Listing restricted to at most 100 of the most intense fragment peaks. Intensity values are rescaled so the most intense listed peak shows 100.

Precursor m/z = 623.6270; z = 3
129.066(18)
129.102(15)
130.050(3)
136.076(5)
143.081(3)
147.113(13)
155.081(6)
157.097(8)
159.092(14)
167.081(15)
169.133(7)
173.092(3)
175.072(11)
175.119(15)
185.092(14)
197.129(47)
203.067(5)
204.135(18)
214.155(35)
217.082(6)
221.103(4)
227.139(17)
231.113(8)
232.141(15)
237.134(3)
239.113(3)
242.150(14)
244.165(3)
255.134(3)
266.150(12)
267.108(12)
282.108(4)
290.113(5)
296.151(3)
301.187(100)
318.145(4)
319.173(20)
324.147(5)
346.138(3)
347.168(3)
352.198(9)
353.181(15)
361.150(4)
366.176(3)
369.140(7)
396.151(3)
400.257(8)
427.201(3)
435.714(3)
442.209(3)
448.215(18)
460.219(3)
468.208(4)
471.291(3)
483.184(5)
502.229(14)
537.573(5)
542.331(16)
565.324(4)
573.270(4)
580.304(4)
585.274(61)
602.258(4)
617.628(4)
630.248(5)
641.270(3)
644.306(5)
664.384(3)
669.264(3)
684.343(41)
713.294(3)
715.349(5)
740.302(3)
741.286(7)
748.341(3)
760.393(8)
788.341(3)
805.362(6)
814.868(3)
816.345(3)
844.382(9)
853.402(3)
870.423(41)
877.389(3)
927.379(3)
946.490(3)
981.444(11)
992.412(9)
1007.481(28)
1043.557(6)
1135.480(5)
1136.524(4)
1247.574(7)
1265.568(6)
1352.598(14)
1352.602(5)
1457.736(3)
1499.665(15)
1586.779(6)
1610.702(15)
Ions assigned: 175.119: y1; 232.141: y2; 319.173: y3; 448.215: y4; 585.274: y5; 684.343: y6; 870.423: y7; 435.714: y7++; 1007.481: y8; 1136.524: y9; 1265.568: y10; 1352.598: y11; 1499.665: y12; 242.150: b2; 853.402: y7-NH3; 427.201: y7-NH3++; 1610.702: y13-NH3; 805.362: y13-H2O++; 352.198: b3-H2O; 353.181: b3-NH3; 844.382: b7-H2O; 981.444: b8-H2O; 214.155: a2; 617.628: p-H2O+++; 217.082: SE internal; 237.134: VH internal; 239.113: EH-CO internal; 267.108: EH internal; 296.151: HW-CO internal; 324.147: HW internal; 366.176: VHE internal; 396.151: EEH internal; 483.184: SEEH internal; 159.092: imm(W)
Best candidate: QIQFSEEHWVHESGR [99%]
Monoisotopic mass: 1867.8602 Da
Precursor error: -0.5 ppm
Backbone bonds with an ion: 13 of 14
Residues whose order the peaks leave open: Q1-I2

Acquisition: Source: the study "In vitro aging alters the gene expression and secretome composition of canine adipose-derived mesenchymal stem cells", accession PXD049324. The sample derives from Canis lupus familiaris. Conditions of this sample: strain: adipose-derived mesenchymal stem cells; material: secretome (conditioned culture medium); health: healthy donor; medium: serum-free DMEM low glucose, 48 h; extract: TCA/deoxycholate protein precipitation, trypsin digest. For digestion, trypsin was used. Measurements were performed with Q Exactive Plus as the instrument.